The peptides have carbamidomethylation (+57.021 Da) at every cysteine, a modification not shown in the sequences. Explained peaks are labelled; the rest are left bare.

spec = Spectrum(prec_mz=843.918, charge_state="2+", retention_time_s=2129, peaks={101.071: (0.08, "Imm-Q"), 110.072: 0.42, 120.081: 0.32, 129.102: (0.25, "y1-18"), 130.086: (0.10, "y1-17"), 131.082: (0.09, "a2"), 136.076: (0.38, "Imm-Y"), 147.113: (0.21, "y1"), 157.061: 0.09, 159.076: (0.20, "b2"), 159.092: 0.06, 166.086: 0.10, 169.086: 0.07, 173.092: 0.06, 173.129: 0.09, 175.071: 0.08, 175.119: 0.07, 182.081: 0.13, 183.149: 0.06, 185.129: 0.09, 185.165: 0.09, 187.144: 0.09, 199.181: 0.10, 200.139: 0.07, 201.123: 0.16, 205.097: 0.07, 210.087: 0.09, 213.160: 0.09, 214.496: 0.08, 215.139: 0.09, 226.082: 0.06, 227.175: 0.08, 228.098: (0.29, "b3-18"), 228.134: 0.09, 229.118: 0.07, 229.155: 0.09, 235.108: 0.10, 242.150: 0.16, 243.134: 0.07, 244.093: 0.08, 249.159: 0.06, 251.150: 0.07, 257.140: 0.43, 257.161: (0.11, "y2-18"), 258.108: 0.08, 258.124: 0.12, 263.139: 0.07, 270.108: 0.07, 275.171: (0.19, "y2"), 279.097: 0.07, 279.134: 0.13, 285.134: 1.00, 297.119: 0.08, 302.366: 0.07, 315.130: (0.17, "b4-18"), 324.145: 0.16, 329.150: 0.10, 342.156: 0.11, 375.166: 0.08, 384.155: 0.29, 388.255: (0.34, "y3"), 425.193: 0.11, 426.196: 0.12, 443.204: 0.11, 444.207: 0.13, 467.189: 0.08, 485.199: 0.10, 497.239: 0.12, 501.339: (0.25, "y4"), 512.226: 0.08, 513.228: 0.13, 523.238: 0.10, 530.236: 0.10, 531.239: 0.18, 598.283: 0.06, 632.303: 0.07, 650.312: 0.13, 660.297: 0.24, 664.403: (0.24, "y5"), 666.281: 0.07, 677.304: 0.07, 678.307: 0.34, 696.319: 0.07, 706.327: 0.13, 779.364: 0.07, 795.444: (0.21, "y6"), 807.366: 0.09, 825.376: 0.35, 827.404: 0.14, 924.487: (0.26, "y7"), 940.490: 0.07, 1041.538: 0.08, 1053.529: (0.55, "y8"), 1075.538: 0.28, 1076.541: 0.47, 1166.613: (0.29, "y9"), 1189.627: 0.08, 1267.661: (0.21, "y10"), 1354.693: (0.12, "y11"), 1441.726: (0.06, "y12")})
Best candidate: ASSSSTLEEMYLLQK - confident
PTMs: none
Elemental formula: C72H119N17O27S
Intensity explained: 30%
Cleavages seen: 13 of 14
Measured neutral mass: 1685.821 Da
Specificity: one end was not made by the enzyme
Order not fixed by the main ion series: A1-S2

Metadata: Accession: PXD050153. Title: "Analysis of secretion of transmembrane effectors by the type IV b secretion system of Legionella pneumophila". The sample under study is from Legionella pneumophila. The protease used was trypsin. MS2 spectra: HCD, acquired on Q Exactive.